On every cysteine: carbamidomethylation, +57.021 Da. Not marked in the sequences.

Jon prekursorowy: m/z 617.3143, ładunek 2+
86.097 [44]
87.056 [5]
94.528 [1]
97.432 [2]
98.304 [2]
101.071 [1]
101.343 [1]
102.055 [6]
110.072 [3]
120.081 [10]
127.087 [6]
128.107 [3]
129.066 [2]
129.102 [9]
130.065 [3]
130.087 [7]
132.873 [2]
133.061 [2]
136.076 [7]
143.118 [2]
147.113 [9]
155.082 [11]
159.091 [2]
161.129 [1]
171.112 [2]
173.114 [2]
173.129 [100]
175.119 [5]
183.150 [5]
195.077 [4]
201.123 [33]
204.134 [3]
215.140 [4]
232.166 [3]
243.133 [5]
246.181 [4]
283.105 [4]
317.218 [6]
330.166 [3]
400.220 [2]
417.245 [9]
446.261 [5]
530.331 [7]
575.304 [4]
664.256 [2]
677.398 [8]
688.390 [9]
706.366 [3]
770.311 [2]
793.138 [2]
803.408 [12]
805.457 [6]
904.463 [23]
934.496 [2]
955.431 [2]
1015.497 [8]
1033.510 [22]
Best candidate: SLETDLEEAVK (prob. 99%)
Mods: none
Chemical formula: C52H88N12O22
Monoisotopic mass: 1232.6136 Da
Bond coverage: 9 of 10
Labelled peaks: 173.13 -> a2, 86.10 -> immonium L/I, 201.12 -> b2, 904.46 -> y8, 1033.51 -> y9, 803.41 -> y7, 147.11 -> y1, 129.10 -> y1-H2O, 688.39 -> y6, 1015.50 -> y9-H2O, 130.09 -> y1-NH3, 102.06 -> immonium E, 317.22 -> y3, 446.26 -> y4, 243.13 -> int. LE, 575.30 -> y5, 246.18 -> y2, 215.14 -> int. LE-CO, 330.17 -> b3, 171.11 -> int. AV, 143.12 -> int. AV-CO

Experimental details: The specimen is from Arabidopsis thaliana. The sample: material: seedlings; time: 14 days; extract: anti-GFP co-immunoprecipitate. Cleavage enzyme: trypsin. Instrument | Q Exactive. Fragment peaks have been charge-reduced to 1+ wherever their charge could be determined.